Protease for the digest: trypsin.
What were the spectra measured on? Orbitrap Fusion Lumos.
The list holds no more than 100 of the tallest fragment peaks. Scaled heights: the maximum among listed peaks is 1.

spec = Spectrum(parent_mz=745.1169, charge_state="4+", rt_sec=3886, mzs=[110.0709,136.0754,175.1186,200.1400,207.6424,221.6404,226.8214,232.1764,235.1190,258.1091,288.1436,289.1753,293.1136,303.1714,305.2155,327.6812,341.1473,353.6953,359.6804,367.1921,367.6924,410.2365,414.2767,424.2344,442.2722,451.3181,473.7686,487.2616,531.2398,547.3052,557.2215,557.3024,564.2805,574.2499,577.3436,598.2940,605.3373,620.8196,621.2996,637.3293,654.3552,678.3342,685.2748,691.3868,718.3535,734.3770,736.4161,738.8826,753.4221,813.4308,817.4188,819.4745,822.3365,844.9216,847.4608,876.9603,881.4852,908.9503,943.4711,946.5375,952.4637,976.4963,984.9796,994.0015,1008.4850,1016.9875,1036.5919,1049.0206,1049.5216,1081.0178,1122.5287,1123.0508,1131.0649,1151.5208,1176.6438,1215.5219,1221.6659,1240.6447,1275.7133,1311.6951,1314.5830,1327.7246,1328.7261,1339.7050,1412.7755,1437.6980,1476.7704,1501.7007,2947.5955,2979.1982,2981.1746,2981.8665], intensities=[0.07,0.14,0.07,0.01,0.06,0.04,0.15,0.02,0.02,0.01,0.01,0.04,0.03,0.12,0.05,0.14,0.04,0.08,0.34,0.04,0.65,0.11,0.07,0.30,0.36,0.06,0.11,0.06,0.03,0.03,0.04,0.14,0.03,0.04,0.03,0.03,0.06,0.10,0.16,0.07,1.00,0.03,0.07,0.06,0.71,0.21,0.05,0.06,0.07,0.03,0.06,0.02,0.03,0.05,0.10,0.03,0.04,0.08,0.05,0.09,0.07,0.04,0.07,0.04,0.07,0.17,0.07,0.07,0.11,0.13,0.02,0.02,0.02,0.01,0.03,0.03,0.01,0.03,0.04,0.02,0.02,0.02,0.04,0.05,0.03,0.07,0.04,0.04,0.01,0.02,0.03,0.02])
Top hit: (tmtpro)-HYEIVFM(ox)VHPDQSEQVPGM(ox)IER
Confidence: 99%
Modified residues: a TMTpro tag on the N-terminus, oxidation on M7 and oxidation on M19
Formula: C125[13C]7H202N32[15N]2O40S2
Mass error: -1.7 ppm
Intensity explained: 79%
Bonds covered: 18 of 21
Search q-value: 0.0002
Residues the ladder does not order: P10-D11, M19-E21
Annotated peaks: 110.0709 (immonium H) | 136.0754 (immonium Y) | 175.1186 (y1) | 221.6404 (b1(2+)) | 235.1190 (internal-HP) | 258.1091 (internal-EQ) | 293.1136 (internal-YE) | 303.1714 (b2(2+)) | 305.2155 (cleaved tag) | 327.6812 (y6-CH4SO(2+)) | 341.1473 (internal-PDQ) | 359.6804 (y6(2+)) | 367.6924 (b3(2+)) | 414.2767 (a1) | 424.2344 (b4(2+)) | 442.2722 (b1) | 473.7686 (b5(2+)) | 531.2398 (internal-FM(ox)VH) | 547.3052 (b6(2+)) | 557.2215 (internal-PDQSE) | 557.3024 (y5-CH4SO) | 564.2805 (y4) | 577.3436 (a2) | 605.3373 (b2) | 620.8196 (b7(2+)) | 621.2996 (y5) | 654.3552 (y6-CH4SO) | 678.3342 (b14(3+)) | 685.2748 (internal-PDQSEQ) | 718.3535 (y6) | 734.3770 (b3) | 738.8826 (b9(2+)) | 753.4221 (y7-CH4SO) | 817.4188 (y7) | 844.9216 (b11(2+)) | 847.4608 (b4) | 881.4852 (y8-CH4SO) | 908.9503 (b12(2+)) | 943.4711 (b13-H2O(2+)) | 946.5375 (b5) | 952.4637 (b13(2+)) | 1008.4850 (b14-NH3(2+)) | 1016.9875 (b14(2+)) | 1081.0178 (b15(2+)) | 1122.5287 (y19(2+)) | 1240.6447 (b7) | 1339.7050 (b8) | 1437.6980 (y13-CH4SO) | 1476.7704 (b9) | 1501.7007 (y13)